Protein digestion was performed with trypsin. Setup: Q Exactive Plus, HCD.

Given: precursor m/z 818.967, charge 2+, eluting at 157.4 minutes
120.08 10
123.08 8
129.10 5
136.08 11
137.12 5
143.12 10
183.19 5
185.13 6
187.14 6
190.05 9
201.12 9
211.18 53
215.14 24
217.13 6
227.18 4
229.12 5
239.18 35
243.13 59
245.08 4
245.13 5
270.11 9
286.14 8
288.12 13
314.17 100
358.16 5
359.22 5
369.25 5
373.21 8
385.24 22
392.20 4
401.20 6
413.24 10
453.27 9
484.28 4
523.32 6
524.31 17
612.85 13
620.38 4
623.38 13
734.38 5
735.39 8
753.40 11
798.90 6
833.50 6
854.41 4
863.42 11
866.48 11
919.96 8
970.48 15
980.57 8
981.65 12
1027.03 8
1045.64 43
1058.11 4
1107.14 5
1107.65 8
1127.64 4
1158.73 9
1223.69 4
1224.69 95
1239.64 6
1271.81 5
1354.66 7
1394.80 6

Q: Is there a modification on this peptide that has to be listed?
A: Yes, the peptide carries a heavy SILAC label on K14.

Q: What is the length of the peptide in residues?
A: Length: 14 residues.

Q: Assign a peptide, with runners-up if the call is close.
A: LEAVPFFFTLIFGK[Label:13C(6)15N(2)] (confidence 0.99)

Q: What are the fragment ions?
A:
  120.08 Imm-F
  137.12 y1-H2O
  215.14 a2
  243.13 b2
  314.17 b3
  359.22 y3
  385.24 a4
  392.20 PFF internal
  413.24 b4
  612.85 y10(2+)
  753.40 PFFFTL internal
  833.50 y7
  980.57 y8
  1127.64 y9
  1224.69 y10
  1394.80 y12

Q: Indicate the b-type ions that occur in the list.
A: b2, b3 and b4.

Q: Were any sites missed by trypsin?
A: There are none.

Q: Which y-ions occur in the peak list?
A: y3, y7, y8, y9, y10 and y12.